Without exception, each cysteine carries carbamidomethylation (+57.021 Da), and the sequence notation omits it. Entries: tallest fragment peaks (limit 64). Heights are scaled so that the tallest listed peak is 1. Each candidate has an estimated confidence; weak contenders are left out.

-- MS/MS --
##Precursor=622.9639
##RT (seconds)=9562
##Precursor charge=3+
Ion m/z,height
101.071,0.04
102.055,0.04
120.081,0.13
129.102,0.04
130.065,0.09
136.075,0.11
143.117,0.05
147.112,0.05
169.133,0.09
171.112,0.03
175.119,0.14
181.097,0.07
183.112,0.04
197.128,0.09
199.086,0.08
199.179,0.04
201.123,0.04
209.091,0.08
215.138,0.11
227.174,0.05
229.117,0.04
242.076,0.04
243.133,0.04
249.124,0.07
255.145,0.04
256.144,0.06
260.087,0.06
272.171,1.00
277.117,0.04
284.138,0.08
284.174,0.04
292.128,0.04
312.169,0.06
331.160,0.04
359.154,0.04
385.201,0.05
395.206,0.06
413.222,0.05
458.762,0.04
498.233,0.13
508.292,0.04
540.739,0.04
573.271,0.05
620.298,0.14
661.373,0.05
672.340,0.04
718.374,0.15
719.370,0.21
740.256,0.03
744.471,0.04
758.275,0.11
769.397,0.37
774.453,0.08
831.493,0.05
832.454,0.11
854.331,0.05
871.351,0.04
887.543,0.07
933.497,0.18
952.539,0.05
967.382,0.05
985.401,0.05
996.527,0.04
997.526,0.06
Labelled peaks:
101.071 → a1
102.055 → Imm-E
175.119 → y1
209.091 → b2-NH3
255.145 → y2-NH3
272.171 → y2
385.201 → y6^2
498.233 → internal-PVWD
573.271 → y4
672.340 → y5
740.256 → b6-H2O
758.275 → b6
769.397 → y6
854.331 → b7-NH3
871.351 → b7
967.382 → b8-H2O
985.401 → b8
996.527 → y8
Sequences that fit:
#1 QPEECNLNLPVWDPR	0.99
Molecular formula: C81H123N23O26S
Theoretical neutral mass: 1865.8730 Da
Matched intensity: 43%
Protein: Poly(A) polymerase alpha (PAPOLA, P51003)
Residues: 289-303
Organism: Homo sapiens
Order taken from the database: Q1-N6, W12-D13

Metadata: The origin of the sample is Homo sapiens. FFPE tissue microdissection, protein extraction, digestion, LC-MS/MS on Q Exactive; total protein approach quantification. Sample details: material: colorectal tissue, microdissected cells (FFPE); clinical group: cancer. The digesting enzyme was trypsin. Note that fragmentation was by HCD.